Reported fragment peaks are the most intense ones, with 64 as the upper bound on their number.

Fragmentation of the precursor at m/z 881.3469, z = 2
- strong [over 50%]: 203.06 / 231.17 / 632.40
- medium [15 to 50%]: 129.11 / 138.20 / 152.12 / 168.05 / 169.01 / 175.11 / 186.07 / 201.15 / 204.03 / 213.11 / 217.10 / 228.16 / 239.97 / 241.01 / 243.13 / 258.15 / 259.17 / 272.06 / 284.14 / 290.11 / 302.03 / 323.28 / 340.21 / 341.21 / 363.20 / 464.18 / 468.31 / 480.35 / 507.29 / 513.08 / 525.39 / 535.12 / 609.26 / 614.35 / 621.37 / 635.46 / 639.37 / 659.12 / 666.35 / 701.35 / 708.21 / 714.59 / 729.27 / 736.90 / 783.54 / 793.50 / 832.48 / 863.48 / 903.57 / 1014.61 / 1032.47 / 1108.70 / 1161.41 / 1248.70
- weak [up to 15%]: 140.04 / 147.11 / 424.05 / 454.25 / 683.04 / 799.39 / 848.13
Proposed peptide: TEANSEEAMS(+79.97)PATSEK
Chance of being right: 99%
Close rivals: n/a
Modified residues: phosphorylation on S10; Intensity explained: 38%; Bonds covered: 7 of 15; Protein match: Centrosomal protein of 97 kDa (Cep97, Q9CZ62); Taxon: Mus musculus; Order taken from the database: T1-E2, N4-M9, S10-P11, S14-E15
Peaks accounted for:
y(1)-H2O 129.11
y(1) 147.11
a(2) 203.06
b(2)-H2O 213.11
b(2) 231.17
y(2)-H2O 258.15
y(2)-NH3 259.17
b(3)-H2O 284.14
b(3) 302.03
y(3) 363.20
y(4) 464.18
y(5) 535.12
b(6)-H2O or y(6)-H2O 614.35
y(6) or b(6) 632.40
y(7)-H3PO4 701.35
y(7) 799.39
y(9)-H3PO4 903.57
b(10)-H3PO4 or y(10)-H3PO4 1032.47
y(12)-H3PO4 1248.70

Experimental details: The sample under study is from Mus musculus. Acquisition instrument: Orbitrap Fusion Lumos. The fragment scans are low resolution (about ±0.5 m/z).